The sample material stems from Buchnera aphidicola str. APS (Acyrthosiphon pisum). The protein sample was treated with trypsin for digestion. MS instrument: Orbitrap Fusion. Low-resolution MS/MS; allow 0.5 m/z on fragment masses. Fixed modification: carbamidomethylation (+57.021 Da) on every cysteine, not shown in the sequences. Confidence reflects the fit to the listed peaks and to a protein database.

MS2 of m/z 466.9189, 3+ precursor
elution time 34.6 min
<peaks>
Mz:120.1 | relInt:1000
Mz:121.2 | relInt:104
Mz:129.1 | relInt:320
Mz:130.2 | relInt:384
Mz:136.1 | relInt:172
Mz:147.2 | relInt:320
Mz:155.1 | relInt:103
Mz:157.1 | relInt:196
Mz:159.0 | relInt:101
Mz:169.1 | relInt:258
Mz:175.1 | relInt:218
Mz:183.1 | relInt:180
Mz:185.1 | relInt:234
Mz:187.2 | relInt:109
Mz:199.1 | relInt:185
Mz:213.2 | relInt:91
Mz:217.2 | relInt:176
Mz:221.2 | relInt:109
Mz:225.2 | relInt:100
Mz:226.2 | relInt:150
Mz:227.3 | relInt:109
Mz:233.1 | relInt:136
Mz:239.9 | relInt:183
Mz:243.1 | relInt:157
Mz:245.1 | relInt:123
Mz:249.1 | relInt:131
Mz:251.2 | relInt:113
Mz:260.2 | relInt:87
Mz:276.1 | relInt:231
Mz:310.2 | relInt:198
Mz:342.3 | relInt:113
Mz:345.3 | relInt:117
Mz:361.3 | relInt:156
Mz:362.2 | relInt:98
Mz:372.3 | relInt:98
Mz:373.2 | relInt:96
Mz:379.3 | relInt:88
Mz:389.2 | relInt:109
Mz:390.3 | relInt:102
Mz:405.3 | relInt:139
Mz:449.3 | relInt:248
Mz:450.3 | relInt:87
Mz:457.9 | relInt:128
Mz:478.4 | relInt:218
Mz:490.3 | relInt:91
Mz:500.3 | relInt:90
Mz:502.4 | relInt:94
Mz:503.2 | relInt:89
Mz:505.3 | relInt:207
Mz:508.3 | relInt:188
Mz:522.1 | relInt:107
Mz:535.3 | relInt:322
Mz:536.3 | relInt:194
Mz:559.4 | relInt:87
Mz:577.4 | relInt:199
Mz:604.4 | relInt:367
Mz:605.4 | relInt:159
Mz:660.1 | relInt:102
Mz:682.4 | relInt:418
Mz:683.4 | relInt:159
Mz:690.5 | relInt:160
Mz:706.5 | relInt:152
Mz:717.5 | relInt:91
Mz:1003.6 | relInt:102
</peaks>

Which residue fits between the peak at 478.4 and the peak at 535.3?
The gap is 56.9, which matches glycine (G), residue mass 57.0.

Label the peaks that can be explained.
{"120.1": "imm F", "129.1": "y1-H2O+", "136.1": "imm Y", "147.2": "y1+", "225.2": "b2-H2O+", "226.2": "b2-NH3+", "243.1": "b2+", "310.2": "y2+", "372.3": "b3-H2O+", "478.4": "y4+", "505.3": "b4+ or y9++", "535.3": "y5+", "604.4": "b5+", "605.4": "b5+ iso1", "682.4": "y6+", "683.4": "y6+ iso1", "717.5": "b6+"}

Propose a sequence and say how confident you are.
NKFDVLFGPAYK
Estimated confidence: 0.99

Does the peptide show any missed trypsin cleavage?
Missed cleavages: 1; C-terminal to K2.

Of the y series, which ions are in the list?
y1, y2, y4, y5 and y6.